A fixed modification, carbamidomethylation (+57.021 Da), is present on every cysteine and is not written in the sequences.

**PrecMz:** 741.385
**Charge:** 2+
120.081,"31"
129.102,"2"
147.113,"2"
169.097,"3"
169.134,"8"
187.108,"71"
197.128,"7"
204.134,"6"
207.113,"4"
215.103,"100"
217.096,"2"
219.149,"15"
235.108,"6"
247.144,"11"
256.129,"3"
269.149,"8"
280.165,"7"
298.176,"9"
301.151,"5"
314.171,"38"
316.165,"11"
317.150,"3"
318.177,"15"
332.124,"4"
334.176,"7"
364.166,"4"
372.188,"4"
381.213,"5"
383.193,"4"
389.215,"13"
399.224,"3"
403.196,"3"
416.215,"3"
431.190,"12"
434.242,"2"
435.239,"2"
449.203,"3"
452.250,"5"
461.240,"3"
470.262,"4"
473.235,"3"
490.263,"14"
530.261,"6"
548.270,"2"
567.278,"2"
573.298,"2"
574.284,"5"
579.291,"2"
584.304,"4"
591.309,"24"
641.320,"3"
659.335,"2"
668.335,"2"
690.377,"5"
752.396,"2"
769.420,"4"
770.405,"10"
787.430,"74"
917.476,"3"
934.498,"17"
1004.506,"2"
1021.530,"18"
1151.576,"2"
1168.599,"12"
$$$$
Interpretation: DVVFSFPVTTANGK
Assignment confidence: 0.99
Modifications: none; Molecular formula: C68H104N16O21; Calculated monoisotopic mass: 1480.7562 Da; Matched intensity: 89%; Bond coverage: 12 of 13; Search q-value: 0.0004; Observed mass: 1480.755 Da
Peak identities:
b2: 215.103
y8: 787.430
a2: 187.108
b3: 314.171
imm(F): 120.081
y6: 591.309
y10: 1021.530
y9: 934.498
y3: 318.177
int(VF-CO): 219.149
y5: 490.263
y4: 389.215
y11: 1168.599
int(VFS-H2O): 316.165
int(VF): 247.144
y8-NH3: 770.405
int(PVT): 298.176
int(PV-CO): 169.134
int(PV): 197.128
int(VFS): 334.176
int(PVT-H2O): 280.165
int(FS): 235.108
b5-H2O: 530.261
y2: 204.134
y3-NH3: 301.151
y6-NH3: 574.284
y7: 690.377
int(PVTTAN): 584.304
int(PVTTA): 470.262
y4-NH3: 372.188
y8-H2O: 769.420
int(FS-CO): 207.113
int(PVTT): 399.224
b4: 461.240
y5-NH3: 473.235
y9-NH3: 917.476
int(FS-H2O): 217.096
b5: 548.270
y10-NH3: 1004.506
y1-H2O: 129.102
y11-NH3: 1151.576
y6-H2O: 573.298
y1: 147.113

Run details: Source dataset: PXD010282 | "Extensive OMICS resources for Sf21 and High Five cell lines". Organisms in this study: Spodoptera frugiperda and Trichoplusia ni. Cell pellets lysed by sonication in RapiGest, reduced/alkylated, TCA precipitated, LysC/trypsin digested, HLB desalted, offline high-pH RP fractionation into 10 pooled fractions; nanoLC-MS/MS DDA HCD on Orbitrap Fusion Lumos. Recorded for this sample: strain: Sf21; material: cells; extract: tryptic peptides, high pH reversed-phase prefractionated; method: MaxQuant Andromeda peak list, HCD FTMS. Protease: trypsin. The software merged each recognised isotope cluster into one peak at charge 1.